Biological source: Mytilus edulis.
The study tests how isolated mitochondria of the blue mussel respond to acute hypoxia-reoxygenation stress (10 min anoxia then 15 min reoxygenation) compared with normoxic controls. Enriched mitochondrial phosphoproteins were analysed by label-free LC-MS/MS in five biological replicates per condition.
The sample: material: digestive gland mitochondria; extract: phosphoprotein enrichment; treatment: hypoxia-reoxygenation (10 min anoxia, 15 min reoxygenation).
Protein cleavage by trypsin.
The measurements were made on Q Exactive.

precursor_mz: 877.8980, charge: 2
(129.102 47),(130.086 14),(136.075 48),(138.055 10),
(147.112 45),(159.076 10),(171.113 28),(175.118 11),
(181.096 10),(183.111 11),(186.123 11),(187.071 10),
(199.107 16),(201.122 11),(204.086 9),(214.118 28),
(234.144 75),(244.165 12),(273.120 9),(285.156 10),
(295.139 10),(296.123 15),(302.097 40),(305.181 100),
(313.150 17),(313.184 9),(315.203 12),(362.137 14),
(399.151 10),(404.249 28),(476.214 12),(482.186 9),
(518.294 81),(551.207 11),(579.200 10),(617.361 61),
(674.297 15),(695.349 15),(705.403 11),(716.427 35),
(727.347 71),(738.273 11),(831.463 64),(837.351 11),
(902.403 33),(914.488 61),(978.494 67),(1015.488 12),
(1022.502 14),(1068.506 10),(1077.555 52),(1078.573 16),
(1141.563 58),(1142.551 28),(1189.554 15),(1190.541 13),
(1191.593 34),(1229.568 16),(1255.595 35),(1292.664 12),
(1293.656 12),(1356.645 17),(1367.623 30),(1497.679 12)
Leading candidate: ADDPTNYM[Oxidation]DVVNVASK
Assignment confidence: 0.99
Theoretical neutral mass: 1753.7829 Da
Mass error: -0.8 ppm
Bonds covered: 14 of 15
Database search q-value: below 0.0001
From protein: Clathrin heavy chain (MEDL_5852, A0A8S3Q3R5)
Observed mass: 1753.781 Da
Labelled peaks:
129.10,y1-H2O
130.09,y1-NH3
136.08,imm Y
147.11,y1
159.08,a2
171.11,int. VA
181.10,int. PT-H2O
186.12,int. VN-CO
187.07,b2
199.11,int. PT
214.12,int. VN
234.14,y2
285.16,int. NVA
295.14,int. PTN-H2O
302.10,b3
305.18,y3
313.15,int. PTN
313.18,int. VVN
362.14,int. M[Oxidation]DV
399.15,b4
404.25,y4
476.21,int. PTNY
482.19,b5-H2O
518.29,y5
617.36,y6
695.35,y13-CH4SO(2+)
716.43,y7
727.35,y13(2+)
738.27,int. PTNYM[Oxidation]D
831.46,y8
914.49,y9-CH4SO
978.49,y9
1077.56,y10-CH4SO
1141.56,y10
1191.59,y11-CH4SO
1255.60,y11
1356.65,y12